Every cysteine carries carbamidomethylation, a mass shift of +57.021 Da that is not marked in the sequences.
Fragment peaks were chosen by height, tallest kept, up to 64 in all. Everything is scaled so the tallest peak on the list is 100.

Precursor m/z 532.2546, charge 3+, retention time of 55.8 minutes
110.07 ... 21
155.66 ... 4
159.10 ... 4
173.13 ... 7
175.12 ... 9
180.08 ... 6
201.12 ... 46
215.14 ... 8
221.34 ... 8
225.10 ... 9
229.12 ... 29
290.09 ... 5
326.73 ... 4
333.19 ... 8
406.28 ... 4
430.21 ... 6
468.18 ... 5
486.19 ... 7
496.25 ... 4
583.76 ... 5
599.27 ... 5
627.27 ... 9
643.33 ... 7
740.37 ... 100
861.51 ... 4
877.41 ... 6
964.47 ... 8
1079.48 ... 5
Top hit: VEISSDSHPFYTGR (0.99)
Theoretical neutral mass: 1593.7423 Da | Precursor error: -0.2 ppm | Explained intensity: 78% | Protein match: Large ribosomal subunit protein bL31B (rpmE2, Q04K26) | Location: 47-60 | Species: Streptococcus pneumoniae | Precursor neutral mass: 1593.742 Da | Stretches of unproven order: V1-E2, S7-H8, T12-G13
Assigned peaks:
- 110.07: Imm-H
- 175.12: y_1
- 201.12: a_2
- 225.10: internal SH
- 229.12: b_2
- 333.19: y_3
- 430.21: y_7-H2O^2
- 496.25: y_4
- 583.76: y_10^2
- 627.27: y_11^2
- 643.33: y_5
- 740.37: y_6
- 964.47: y_8
- 1079.48: y_9

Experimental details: Organisms in this study: Streptococcus pneumoniae TIGR4 and Streptococcus pneumoniae D39. Conditions of this sample: strain: TIGR4; genotype: wild type; material: cell lysate; extract: size-exclusion fractions 4-5, >10 kDa, SDS-PAGE band. Digest: trypsin. Note that the instrument was Q Exactive HF.